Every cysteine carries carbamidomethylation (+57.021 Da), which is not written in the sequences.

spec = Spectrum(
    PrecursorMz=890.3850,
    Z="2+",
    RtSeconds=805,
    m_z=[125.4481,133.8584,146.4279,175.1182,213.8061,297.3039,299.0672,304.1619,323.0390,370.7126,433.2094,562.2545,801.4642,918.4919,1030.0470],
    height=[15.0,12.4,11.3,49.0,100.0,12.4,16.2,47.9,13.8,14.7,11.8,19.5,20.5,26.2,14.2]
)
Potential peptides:
1. LTSAGDDAERSDEEER - very likely, 90%
Formula: C68H110N22O34
Precursor mass error: -0.0 ppm
Intensity explained: 33%
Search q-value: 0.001
Neutral mass: 1778.755 Da
Assignments: 175.1182 is y1 | 304.1619 is y2 | 433.2094 is y3 | 562.2545 is y4

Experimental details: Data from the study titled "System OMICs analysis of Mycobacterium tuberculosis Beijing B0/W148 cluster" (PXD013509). In terms of species, the sample is from Mycobacterium tuberculosis. Proteogenomic and multi-omics characterisation of Mycobacterium tuberculosis strain RUS_B0, a representative of the Beijing B0/W148 cluster, compared with reference strain H37Rv. Label-free proteomics of cultured cells was combined with genome and RNA-seq data to find expression differences, correct gene start sites and identify new genes; the H37Rv proteome came from a separate dataset. Conditions of this sample: material: cells; medium: Middlebrook 7H9 with OADC; extract: whole-cell lysate, in-gel trypsin digest. Peptides were produced with trypsin as the protease. The peptides were measured on Q Exactive.